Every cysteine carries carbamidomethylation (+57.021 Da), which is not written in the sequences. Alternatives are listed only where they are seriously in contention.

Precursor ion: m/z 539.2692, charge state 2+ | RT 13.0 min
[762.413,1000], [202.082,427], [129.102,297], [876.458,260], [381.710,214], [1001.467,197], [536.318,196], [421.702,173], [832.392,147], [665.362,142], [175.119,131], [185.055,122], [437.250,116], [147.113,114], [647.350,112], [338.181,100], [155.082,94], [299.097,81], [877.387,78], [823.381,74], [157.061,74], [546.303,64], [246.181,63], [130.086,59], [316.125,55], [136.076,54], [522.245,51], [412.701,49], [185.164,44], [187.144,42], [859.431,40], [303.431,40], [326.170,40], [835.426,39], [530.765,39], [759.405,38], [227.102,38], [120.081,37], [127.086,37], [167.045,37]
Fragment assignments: y1 = 175.119, y2 = 338.181, y3 = 437.250, y4 = 536.318, y5 = 665.362, y6 = 762.413, y6++ = 381.710, y7 = 876.458, b2 = 202.082, b3 = 316.125, y5-H2O = 647.350, y7-NH3 = 859.431, b2-NH3 = 185.055, b3-NH3 = 299.097, internal PE = 227.102, internal PEV = 326.170, immonium Y = 136.076
Candidate peptides: {"SNNPEVVYR": "99%"}
Molecular formula: C46H72N14O16 | Calculated monoisotopic mass: 1076.5251 Da | Mass error: -1.1 ppm | Share of listed intensity explained: 62% | Bonds covered: 7 of 8 | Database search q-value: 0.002 | Observed mass: 1076.524 Da | Cleavage: one end was not made by the enzyme | Residues whose order the peaks leave open: S1-N2

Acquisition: Protease for the digest: trypsin. Precursor fragmentation: HCD.